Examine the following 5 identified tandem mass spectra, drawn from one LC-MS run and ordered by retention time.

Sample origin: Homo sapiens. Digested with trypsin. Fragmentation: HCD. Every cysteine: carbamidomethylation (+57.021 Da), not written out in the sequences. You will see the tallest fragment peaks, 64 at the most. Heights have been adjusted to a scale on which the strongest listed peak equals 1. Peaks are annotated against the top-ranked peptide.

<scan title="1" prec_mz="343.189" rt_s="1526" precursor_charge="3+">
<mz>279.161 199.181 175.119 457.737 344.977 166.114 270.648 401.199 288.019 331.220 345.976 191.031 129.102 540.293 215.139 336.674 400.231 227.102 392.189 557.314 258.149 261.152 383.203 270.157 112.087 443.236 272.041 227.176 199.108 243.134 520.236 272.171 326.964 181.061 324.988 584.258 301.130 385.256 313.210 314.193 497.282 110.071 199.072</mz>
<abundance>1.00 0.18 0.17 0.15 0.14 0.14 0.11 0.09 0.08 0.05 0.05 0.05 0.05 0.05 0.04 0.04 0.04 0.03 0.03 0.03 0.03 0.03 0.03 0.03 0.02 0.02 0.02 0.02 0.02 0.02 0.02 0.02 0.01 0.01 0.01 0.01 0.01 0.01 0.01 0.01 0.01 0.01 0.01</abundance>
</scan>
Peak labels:
175.119	y1
331.220	y2
166.114	y2²⁺
557.314	y4
279.161	y4²⁺
336.674	y5²⁺
401.199	y6²⁺
457.737	y7²⁺
227.176	b2
313.210	y2-H2O
314.193	y2-NH3
443.236	y3-NH3
540.293	y4-NH3
270.157	y4-H2O²⁺
270.648	y4-NH3²⁺
392.189	y6-H2O²⁺
199.181	a2
199.108	int. PE-CO
215.139	int. LE-CO
227.102	int. PE
243.134	int. LE
383.203	int. PER
112.087	Imm-R-NH3
Possible identities: {"LLEDPERR": "99%"}
Species: Homo sapiens
Neutral mass: 1026.545 Da

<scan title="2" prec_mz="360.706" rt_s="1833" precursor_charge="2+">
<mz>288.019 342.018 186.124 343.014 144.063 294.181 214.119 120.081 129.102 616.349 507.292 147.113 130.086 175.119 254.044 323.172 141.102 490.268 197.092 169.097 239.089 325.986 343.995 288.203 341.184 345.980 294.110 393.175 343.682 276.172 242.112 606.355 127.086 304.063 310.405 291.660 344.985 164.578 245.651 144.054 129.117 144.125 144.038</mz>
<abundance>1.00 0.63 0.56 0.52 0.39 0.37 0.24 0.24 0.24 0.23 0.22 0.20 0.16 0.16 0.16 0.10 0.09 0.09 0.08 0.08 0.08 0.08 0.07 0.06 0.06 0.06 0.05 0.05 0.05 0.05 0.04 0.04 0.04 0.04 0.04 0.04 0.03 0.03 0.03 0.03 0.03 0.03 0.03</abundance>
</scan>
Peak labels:
147.113	y1
294.181	y2
507.292	y4
606.355	y5
214.119	b2
129.102	y1-H2O
130.086	y1-NH3
276.172	y2-H2O
490.268	y4-NH3
197.092	b2-NH3
186.124	a2
120.081	Imm-F
Possible identities: {"NVNVFK": "95%"}
Species: Homo sapiens
Neutral mass: 719.397 Da

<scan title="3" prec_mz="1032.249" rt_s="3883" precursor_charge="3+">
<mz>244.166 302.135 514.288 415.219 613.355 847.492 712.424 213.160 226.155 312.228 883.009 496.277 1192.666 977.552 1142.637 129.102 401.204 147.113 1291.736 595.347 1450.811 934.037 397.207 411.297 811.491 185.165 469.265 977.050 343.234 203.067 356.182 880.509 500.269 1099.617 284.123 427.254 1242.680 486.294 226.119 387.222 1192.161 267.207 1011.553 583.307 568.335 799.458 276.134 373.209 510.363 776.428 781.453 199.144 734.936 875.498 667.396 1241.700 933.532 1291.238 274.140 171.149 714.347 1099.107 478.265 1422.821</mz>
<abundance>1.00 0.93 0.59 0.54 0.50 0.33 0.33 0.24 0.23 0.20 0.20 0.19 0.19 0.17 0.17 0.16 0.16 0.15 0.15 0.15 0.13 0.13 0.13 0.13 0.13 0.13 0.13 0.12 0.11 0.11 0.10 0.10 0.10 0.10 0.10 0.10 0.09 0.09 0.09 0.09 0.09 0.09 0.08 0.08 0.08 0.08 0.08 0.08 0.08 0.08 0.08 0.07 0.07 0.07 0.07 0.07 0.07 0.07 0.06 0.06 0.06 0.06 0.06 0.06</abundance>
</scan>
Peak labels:
147.113	y1
244.166	y2
343.234	y3
776.428	y7
875.498	y8
734.936	y13²⁺
847.492	y15²⁺
883.009	y16²⁺
933.532	y17²⁺
977.050	y18²⁺
1099.107	y20²⁺
1192.161	y22²⁺
1241.700	y23²⁺
1291.238	y24²⁺
203.067	b2
302.135	b3
415.219	b4
514.288	b5
613.355	b6
712.424	b7
811.491	b8
129.102	y1-H2O
226.155	y2-H2O
284.123	b3-H2O
397.207	b4-H2O
496.277	b5-H2O
595.347	b6-H2O
880.509	b9-H2O
1011.553	b10-H2O
274.140	a3
387.222	a4
486.294	a5
171.149	int. VV-CO
185.165	int. VL-CO
199.144	int. VV
213.160	int. VL
226.119	int. PQ
276.134	int. FQ
312.228	int. VLV
373.209	int. LSTA
411.297	int. VLVV
427.254	int. DVLV
934.037	y17²⁺+i
977.552	y18²⁺+i
1099.617	y20²⁺+i
1192.666	y22²⁺+i
1291.736	y24²⁺+i
Possible identities: {"SDVLVVVVSMLSTAPQPIRNIVFQSAVPK": "99%"}
Species: Homo sapiens
Neutral mass: 3093.725 Da

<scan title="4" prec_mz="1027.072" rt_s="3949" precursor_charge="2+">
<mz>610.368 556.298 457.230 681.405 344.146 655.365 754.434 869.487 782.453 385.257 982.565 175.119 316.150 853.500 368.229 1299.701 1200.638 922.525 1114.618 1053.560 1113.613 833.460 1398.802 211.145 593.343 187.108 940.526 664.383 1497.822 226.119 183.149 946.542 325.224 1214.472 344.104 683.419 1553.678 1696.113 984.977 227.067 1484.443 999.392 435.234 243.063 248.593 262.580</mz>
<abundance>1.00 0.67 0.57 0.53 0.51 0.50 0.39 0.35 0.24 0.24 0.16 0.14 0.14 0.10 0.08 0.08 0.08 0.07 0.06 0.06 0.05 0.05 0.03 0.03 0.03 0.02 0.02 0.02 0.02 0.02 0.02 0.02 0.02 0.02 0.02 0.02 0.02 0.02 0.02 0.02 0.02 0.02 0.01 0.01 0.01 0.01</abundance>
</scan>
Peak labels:
175.119	y1
385.257	y3
610.368	y5
681.405	y6
782.453	y7
869.487	y8
982.565	y9
1113.613	y10
1200.638	y11
1299.701	y12
344.146	b3
457.230	b4
556.298	b5
655.365	b6
754.434	b7
853.500	b8
940.526	b9
368.229	y3-NH3
593.343	y5-NH3
664.383	y6-NH3
227.067	b2-H2O
922.525	b9-H2O
1053.560	b10-H2O
316.150	a3
183.149	int. PI-CO
187.108	int. VS
211.145	int. PI
226.119	int. PQ
1114.618	y10+i
Possible identities: {"(ac)-SDVLVVVVSMLSTAPQPIR": "99%"}
Species: Homo sapiens
Neutral mass: 2052.129 Da

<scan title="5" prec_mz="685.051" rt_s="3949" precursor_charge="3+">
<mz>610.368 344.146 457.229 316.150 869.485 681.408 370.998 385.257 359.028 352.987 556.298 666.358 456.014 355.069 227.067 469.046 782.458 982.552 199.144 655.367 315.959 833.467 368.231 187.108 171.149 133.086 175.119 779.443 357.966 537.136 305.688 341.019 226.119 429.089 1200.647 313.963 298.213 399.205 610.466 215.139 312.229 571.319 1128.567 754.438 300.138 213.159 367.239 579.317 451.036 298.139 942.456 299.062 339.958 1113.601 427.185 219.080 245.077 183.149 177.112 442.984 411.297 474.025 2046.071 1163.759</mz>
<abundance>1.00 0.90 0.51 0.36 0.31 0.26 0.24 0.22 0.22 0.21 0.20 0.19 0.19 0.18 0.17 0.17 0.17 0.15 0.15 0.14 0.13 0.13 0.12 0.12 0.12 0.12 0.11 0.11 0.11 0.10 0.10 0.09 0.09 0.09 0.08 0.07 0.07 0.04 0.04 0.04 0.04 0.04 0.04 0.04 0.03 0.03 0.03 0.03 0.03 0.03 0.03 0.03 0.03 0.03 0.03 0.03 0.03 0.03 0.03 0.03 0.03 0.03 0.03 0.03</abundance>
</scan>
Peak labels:
175.119	y1
385.257	y3
610.368	y5
305.688	y5²⁺
681.408	y6
782.458	y7
869.485	y8
1113.601	y10
1200.647	y11
245.077	b2
344.146	b3
457.229	b4
556.298	b5
655.367	b6
754.438	b7
368.231	y3-NH3
227.067	b2-H2O
316.150	a3
171.149	int. VV-CO
187.108	int. VS
199.144	int. VV
213.159	int. VL
219.080	int. SM
226.119	int. PQ
298.213	int. VVV
312.229	int. VLV
411.297	int. VLVV
Possible identities: {"(ac)-SDVLVVVVSMLSTAPQPIR": "99%"}
Species: Homo sapiens
Neutral mass: 2052.131 Da